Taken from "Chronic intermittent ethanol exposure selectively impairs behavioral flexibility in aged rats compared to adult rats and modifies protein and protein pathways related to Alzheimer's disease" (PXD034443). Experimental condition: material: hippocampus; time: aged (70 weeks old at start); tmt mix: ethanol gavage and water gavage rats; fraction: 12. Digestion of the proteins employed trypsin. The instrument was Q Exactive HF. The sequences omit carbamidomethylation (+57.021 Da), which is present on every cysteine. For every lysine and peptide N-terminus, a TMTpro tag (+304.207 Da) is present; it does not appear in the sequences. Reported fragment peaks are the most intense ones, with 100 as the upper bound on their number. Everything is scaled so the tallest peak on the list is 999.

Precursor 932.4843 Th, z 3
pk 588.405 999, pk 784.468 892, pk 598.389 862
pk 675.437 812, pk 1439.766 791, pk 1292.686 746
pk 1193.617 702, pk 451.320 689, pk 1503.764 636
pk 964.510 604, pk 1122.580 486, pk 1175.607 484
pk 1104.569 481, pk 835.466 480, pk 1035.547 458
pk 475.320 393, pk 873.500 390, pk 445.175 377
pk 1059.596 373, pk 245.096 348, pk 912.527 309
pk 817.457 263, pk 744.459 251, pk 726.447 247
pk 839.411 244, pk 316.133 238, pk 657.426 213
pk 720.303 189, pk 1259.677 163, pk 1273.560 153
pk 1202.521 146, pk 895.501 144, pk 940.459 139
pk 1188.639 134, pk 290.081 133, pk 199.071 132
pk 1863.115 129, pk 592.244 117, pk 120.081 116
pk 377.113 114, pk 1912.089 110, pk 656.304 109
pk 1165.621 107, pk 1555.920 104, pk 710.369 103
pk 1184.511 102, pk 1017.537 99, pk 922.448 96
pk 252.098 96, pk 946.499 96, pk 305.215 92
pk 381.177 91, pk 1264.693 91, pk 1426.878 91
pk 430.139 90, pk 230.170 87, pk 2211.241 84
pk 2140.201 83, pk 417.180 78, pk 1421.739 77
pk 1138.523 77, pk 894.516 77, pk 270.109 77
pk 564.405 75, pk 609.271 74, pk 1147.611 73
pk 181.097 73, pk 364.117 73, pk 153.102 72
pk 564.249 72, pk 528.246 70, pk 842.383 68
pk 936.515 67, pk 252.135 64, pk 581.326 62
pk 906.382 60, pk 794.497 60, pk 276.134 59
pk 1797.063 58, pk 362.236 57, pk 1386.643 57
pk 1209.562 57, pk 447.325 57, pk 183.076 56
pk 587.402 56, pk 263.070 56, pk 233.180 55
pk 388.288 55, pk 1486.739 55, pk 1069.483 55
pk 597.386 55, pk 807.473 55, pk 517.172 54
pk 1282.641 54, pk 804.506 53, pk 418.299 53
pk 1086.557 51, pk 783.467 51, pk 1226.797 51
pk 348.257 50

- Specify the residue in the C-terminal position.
  The residue is lysine (K).

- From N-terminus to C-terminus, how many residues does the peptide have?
  Number of residues: 19.

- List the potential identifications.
  GILSCEASAVPM(+15.99)AEFQWFK
ID confidence: near certain, 99%
Lower-ranked matches: none

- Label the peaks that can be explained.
  120.08 (F immonium), 245.10 (int. PM(+15.99)), 276.13 (int. FQ), 290.08 (int. CE), 305.22 (cleaved tag), 316.13 (int. PM(+15.99)A), 362.24 (b1), 377.11 (int. SCE), 445.18 (int. PM(+15.99)AE), 447.33 (a2), 451.32 (y1), 475.32 (b2), 588.41 (b3), 592.24 (int. PM(+15.99)AEF), 598.39 (y2), 657.43 (b4-18), 675.44 (b4), 720.30 (int. PM(+15.99)AEFQ), 784.47 (y3), 807.47 (a5), 817.46 (b5-18), 835.47 (b5), 894.52 (y4-18), 895.50 (y4-17), 912.53 (y4), 936.52 (a6), 946.50 (b6-18), 964.51 (b6), 1017.54 (b7-18), 1035.55 (b7), 1059.60 (y5), 1104.57 (b8-18), 1122.58 (b8), 1165.62 (a9), 1175.61 (b9-18), 1188.64 (y6), 1193.62 (b9), 1259.68 (y7), 1264.69 (a10), 1292.69 (b10), 1439.77 (y9-64), 1486.74 (y9-17), 1503.76 (y9)

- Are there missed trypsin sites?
  None present.